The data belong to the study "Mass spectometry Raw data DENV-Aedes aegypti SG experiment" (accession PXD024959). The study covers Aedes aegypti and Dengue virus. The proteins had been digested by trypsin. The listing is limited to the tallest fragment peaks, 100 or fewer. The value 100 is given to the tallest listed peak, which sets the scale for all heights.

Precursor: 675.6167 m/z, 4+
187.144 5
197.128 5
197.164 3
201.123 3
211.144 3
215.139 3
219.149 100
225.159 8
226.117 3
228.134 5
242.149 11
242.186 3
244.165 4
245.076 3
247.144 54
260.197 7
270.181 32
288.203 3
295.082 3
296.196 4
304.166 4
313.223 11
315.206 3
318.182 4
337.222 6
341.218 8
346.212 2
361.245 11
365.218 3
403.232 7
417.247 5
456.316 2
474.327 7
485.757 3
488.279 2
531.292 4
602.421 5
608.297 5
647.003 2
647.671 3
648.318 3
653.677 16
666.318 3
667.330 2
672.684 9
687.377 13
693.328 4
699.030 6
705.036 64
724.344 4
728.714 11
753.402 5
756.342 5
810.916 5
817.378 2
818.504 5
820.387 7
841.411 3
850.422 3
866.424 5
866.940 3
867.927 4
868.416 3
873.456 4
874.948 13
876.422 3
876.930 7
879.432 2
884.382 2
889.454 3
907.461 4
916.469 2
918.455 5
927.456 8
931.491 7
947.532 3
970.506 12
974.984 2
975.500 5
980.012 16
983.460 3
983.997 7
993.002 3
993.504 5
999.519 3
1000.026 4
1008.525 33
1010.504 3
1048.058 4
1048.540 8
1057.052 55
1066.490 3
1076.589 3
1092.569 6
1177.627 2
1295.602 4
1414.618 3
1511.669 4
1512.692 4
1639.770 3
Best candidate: FVVGLAPGPIQDRLC(+57.02)EESEKLTLK (confidence 0.99)
Monoisotopic mass: 2698.4364 Da; Cleavages seen: 18 of 23; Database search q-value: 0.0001; Source protein: Uncharacterized protein (110675609, A0A6I8U0E2); Residues: 150-173; Order not shown by the fragments: F1-V2, R13-C15, S18-E19, L23-K24
Fragment matches:
219.149: a2
705.036: y18^3
1057.052: y18^2
247.144: b2
1008.525: y17^2
270.181: VGL internal
653.677: y16^3
980.012: y16^2
874.948: y14^2
728.714: y19^3
361.245: y3
242.149: IQ internal
672.684: y17^3
341.218: VGLA internal
1048.540: y18-NH3^2
403.232: b4
931.491: y15^2
474.327: y4
260.197: y2
1092.569: y19^2
197.128: LT-H2O internal
810.916: y13^2
602.421: y5
187.144: LT-CO internal
866.424: y14-NH3^2
753.402: y12^2
818.504: y7
1000.026: y17-H2O^2 M+1
215.139: LT internal
365.218: PGPI internal
211.144: PI internal
1076.589: y9
226.117: APG internal
947.532: y8
999.519: y17-H2O^2
242.186: y2-H2O
346.212: b3
456.316: y4-H2O
1177.627: y21^2